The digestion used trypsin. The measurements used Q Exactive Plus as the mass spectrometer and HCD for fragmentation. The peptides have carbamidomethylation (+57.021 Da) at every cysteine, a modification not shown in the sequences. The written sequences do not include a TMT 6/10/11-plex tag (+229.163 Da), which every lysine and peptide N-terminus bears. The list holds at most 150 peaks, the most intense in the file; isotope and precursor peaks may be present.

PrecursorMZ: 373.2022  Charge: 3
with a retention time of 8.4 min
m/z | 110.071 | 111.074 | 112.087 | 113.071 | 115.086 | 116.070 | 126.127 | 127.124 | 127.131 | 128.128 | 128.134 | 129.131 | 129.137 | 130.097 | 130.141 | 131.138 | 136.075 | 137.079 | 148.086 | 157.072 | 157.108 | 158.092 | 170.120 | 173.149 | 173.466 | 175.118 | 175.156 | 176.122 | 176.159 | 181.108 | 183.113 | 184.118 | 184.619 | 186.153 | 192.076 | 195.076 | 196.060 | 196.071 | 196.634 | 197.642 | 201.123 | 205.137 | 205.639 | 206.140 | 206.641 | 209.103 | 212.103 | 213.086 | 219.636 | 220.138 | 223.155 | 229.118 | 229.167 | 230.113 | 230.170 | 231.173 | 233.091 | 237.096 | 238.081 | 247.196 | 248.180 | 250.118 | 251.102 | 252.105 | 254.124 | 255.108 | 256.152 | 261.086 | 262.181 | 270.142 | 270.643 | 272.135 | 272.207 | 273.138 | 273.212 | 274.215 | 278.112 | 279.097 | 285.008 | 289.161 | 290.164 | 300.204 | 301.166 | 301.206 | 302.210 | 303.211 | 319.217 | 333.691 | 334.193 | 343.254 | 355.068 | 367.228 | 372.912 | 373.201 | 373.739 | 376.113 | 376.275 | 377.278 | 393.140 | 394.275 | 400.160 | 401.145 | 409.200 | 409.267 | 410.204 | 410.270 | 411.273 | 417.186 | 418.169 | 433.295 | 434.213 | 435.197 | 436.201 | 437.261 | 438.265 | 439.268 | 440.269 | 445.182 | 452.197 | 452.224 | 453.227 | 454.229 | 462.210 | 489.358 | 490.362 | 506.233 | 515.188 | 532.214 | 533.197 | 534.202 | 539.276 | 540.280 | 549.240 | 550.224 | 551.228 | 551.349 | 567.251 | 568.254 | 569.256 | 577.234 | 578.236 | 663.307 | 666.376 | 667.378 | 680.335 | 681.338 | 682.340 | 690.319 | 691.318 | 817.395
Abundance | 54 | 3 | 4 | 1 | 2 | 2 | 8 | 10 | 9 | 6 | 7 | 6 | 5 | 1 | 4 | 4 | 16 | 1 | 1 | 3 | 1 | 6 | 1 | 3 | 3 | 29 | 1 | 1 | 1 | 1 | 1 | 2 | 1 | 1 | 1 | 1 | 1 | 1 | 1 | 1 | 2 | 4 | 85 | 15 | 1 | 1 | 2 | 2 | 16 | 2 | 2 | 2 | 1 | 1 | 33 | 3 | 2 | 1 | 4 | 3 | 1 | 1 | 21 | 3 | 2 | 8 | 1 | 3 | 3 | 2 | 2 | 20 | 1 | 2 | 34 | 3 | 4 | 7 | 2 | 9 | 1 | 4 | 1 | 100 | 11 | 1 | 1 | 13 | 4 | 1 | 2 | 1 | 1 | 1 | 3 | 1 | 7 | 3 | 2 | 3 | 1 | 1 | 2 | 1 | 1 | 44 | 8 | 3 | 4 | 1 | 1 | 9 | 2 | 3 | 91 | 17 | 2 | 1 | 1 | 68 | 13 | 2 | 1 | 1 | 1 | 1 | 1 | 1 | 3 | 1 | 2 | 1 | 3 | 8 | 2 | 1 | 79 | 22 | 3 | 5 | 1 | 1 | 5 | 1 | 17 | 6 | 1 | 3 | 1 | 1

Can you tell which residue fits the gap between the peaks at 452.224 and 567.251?
Difference 115.027, in line with aspartate (D) (residue mass 115.027).

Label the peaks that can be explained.
| m/z | ion |
|---|---|
| 110.071 | H immonium |
| 111.074 | H immonium isotope |
| 112.087 | R-17 immonium |
| 126.127 | reporter ion |
| 127.124 | reporter ion |
| 127.131 | reporter ion |
| 128.128 | reporter ion |
| 128.134 | reporter ion |
| 129.131 | reporter ion |
| 129.137 | reporter ion |
| 130.141 | reporter ion |
| 131.138 | reporter ion |
| 136.075 | Y immonium |
| 137.079 | Y immonium isotope |
| 157.108 | y1-18 |
| 158.092 | y1-17 |
| 175.118 | y1 |
| 176.122 | y1 isotope |
| 201.123 | int. ID-28 |
| 219.636 | b2^2 |
| 220.138 | b2^2 isotope |
| 229.118 | int. ID |
| 230.170 | whole tag |
| 231.173 | whole tag isotope |
| 250.118 | int. YN-28 |
| 251.102 | int. DY-28 |
| 252.105 | int. DY-28 isotope |
| 272.135 | y2-17 |
| 273.138 | y6^3 |
| 273.212 | a1 |
| 274.215 | a1 isotope |
| 278.112 | int. YN |
| 279.097 | int. DY |
| 289.161 | y2 |
| 290.164 | y2 isotope |
| 301.206 | b1 |
| 302.210 | b1 isotope |
| 303.211 | b1 2nd isotope |
| 333.691 | b4^2 |
| 334.193 | b4^2 isotope |
| 373.201 | precursor^3 |
| 393.140 | int. DYN |
| 409.200 | y6^2 |
| 410.270 | a2 |
| 411.273 | a2 isotope |
| 434.213 | y3-18 |
| 435.197 | y3-17 |
| 436.201 | y3-17 isotope |
| 438.265 | b2 |
| 439.268 | b2 isotope |
| 440.269 | b2 2nd isotope |
| 452.224 | y3 |
| 453.227 | y3 isotope |
| 454.229 | y3 2nd isotope |
| 549.240 | y4-18 |
| 550.224 | y4-17 |
| 551.228 | y4-17 isotope |
| 551.349 | b3 |
| 567.251 | y4 |
| 568.254 | y4 isotope |
| 569.256 | y4 2nd isotope |
| 663.307 | y5-17 |
| 666.376 | b4 |
| 667.378 | b4 isotope |
| 680.335 | y5 |
| 681.338 | y5 isotope |
| 682.340 | y5 2nd isotope |
| 817.395 | y6 |

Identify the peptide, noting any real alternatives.
AHIDYNR
How sure: 99%
Not ruled out: none